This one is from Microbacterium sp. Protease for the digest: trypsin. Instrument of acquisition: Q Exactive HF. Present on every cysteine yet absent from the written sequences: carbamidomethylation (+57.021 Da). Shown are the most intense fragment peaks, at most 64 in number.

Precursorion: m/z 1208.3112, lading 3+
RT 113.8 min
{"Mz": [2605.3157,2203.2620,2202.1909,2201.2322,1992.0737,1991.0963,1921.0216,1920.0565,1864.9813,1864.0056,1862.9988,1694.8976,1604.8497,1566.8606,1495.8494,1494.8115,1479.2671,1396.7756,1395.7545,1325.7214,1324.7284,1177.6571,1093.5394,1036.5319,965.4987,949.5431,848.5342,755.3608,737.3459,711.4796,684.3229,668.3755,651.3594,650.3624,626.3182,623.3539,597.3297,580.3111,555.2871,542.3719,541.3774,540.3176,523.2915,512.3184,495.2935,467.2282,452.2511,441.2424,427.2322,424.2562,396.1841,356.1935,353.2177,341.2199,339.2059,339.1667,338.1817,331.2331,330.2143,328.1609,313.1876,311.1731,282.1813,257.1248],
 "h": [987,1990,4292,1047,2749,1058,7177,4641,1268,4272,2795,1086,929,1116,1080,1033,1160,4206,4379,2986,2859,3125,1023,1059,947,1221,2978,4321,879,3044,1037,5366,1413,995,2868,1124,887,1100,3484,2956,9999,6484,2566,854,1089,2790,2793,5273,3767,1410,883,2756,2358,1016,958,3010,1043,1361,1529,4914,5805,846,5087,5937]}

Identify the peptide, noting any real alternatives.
{"IAQQVGAPLAAGTDEPLAGPAEAVAFAEEHGLPIAIK": "99%"}

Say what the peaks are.
internal QQ 257.1248, internal APL 282.1813, b3 313.1876, internal AQQ 328.1609, y3 331.2331, internal APLA 353.2177, internal QQV 356.1935, internal AQQV 427.2322, b4 441.2424, a5 512.3184, b5-NH3 523.2915, b5 540.3176, y5 541.3774, b6-NH3 580.3111, b6 597.3297, b7-H2O 650.3624, b7 668.3755, y7 711.4796, y8 848.5342, b10 949.5431, y11 1177.6571, y12 1324.7284, y12 13C 1325.7214, y13 1395.7545, y14 1494.8115, y16 1694.8976, y18 1862.9988, y18 13C 1864.0056, y19 1920.0565, y20 1991.0963, y22 2201.2322